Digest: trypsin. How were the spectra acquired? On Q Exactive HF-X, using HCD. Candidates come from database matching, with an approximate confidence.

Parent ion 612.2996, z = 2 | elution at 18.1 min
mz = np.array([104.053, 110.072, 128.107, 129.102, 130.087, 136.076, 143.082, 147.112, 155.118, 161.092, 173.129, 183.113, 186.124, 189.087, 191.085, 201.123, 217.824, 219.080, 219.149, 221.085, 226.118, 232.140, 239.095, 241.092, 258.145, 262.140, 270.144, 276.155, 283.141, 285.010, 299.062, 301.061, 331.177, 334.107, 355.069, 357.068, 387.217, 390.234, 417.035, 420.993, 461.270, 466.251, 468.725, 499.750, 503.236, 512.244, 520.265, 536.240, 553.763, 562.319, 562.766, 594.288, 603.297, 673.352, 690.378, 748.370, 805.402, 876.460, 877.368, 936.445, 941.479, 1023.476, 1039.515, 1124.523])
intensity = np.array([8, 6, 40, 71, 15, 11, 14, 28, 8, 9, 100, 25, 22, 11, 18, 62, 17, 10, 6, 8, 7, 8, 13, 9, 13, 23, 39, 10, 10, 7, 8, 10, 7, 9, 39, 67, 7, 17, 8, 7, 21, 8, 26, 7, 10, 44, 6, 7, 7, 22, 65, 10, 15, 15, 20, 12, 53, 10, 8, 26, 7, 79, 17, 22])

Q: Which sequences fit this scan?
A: VTSMDQTAKDK [0.99]

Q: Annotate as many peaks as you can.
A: immonium M 104.053 | y1-H2O 129.102 | y1-NH3 130.087 | y1 147.112 | int TS-CO 161.092 | a2 173.129 | b2-H2O 183.113 | int TS 189.087 | int SM-CO 191.085 | b2 201.123 | int SM 219.080 | y2 262.140 | b3-H2O 270.144 | int SMD 334.107 | y3 390.234 | y4 461.270 | y8(2+) 468.725 | y9-H2O(2+) 503.236 | y9(2+) 512.244 | y10-H2O(2+) 553.763 | y5 562.319 | y10(2+) 562.766 | p-H2O(2+) 603.297 | y6-NH3 673.352 | y6 690.378 | y7 805.402 | y8 936.445 | y9 1023.476 | y10 1124.523

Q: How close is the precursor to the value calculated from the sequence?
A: Taking 612.3005 as the calculated m/z, the error equals -1.4 ppm.

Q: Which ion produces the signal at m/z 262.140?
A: m/z 262.140 is y2: the last 2 residues (DK), charge 1+.